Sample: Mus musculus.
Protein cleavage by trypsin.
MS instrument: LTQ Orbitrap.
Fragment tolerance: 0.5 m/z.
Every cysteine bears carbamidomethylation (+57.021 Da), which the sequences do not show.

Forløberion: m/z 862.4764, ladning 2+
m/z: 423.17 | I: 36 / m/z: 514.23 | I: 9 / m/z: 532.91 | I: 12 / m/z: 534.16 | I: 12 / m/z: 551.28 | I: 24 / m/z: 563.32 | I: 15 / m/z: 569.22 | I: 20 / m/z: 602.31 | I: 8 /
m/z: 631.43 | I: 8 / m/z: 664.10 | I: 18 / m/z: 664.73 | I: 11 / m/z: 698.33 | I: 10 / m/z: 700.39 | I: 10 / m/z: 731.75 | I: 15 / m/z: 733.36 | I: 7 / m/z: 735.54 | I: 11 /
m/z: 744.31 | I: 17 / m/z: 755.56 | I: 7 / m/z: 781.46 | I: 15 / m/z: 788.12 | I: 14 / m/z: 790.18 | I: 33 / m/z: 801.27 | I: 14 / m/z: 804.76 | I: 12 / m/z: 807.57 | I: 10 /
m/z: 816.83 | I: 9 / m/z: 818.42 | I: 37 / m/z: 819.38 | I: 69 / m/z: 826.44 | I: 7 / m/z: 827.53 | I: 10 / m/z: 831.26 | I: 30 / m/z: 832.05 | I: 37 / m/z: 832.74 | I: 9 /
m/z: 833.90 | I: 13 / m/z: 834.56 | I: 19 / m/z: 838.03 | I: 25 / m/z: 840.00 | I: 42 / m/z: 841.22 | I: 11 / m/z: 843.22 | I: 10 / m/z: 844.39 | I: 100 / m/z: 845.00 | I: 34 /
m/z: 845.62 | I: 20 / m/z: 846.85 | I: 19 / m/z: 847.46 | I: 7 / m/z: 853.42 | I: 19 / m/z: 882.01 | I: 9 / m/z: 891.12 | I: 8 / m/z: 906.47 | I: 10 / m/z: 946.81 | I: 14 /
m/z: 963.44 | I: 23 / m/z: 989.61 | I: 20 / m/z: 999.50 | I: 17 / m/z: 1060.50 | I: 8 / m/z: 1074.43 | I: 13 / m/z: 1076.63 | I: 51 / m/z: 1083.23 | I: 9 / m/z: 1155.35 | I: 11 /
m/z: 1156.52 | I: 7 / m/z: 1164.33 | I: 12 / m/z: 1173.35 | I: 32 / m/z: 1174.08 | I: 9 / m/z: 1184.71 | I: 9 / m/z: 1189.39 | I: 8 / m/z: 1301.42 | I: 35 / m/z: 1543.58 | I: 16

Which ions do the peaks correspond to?
423.17 y3 +NQR(+6)
551.28 y4 +Q
664.10 y5 +L
735.54 y6 +A
963.44 y8 +VE
1076.63 y9 +I
1189.39 y10 +I
833.90 y14^2
989.61 b9
1060.50 b10 +A
1173.35 b11 +L
1301.42 b12 +Q
1543.58 b14 +NQ
534.16 y4-NH3
847.46 y7-NH3
631.43 b6-NH3
744.31 b7-NH3
733.36 a7
853.42 parent-H2O^2

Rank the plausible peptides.
GVTYNIIVEALQNQR(+6)
Reliability: 0.99

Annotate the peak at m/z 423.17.
The m/z 423.17 peak is y3, meaning the last 3 residues (NQR), charge 1+.

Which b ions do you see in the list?
b9, b10, b11, b12 and b14.

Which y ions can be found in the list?
y3, y4, y5, y6, y8, y9, y10 and y14.

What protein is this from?
Fibronectin (Fn1, P11276), residues 2255 to 2269.